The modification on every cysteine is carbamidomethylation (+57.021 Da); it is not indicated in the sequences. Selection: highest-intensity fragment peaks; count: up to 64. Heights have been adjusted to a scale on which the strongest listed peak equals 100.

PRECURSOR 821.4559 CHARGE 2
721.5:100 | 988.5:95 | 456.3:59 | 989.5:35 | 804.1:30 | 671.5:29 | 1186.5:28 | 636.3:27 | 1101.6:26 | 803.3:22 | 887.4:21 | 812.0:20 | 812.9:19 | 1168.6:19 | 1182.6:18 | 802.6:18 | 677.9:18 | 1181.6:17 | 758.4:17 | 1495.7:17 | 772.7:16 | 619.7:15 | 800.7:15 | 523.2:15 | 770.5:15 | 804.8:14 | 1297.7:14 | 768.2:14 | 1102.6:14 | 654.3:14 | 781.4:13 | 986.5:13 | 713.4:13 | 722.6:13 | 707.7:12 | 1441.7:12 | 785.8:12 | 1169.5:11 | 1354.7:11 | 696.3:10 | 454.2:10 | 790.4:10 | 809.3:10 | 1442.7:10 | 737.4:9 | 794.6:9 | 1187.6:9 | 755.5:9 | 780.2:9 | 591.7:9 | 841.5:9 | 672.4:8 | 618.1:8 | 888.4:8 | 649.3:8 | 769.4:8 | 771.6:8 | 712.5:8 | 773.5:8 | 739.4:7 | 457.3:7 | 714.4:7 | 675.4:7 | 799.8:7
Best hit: TVSGPVITESSQPIVK
Match probability: 99%
Modifications: none | Theoretical neutral mass: 1640.8985 Da | Bonds covered: 10 of 15 | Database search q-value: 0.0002 | Precursor neutral mass: 1640.897 Da | Stretches of unproven order: T1-V2, P5-V6, S11-Q12, P13-V15
Marked peaks: 456.3: y4 | 457.3: y4 M+1 | 523.2: b6-H2O | 636.3: b7-H2O | 654.3: b7 | 671.5: y6 | 672.4: y6 M+1 | 677.9: y13++ | 712.5: y14-H2O++ | 721.5: y14++ | 737.4: b8-H2O | 755.5: b8 | 758.4: y7 | 887.4: y8 | 888.4: y8 M+1 | 988.5: y9 | 989.5: y9 M+1 | 1101.6: y10 | 1102.6: y10 M+1 | 1168.6: b12-H2O | 1169.5: b12-H2O M+1 | 1186.5: b12 | 1187.6: b12 M+1 | 1297.7: y12 | 1354.7: y13 | 1441.7: y14 | 1442.7: y14 M+1 | 1495.7: b15

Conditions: Proteolysis: trypsin. The spectra were recorded with CID fragmentation. Fragment masses are of low resolution, good to about 0.5 m/z.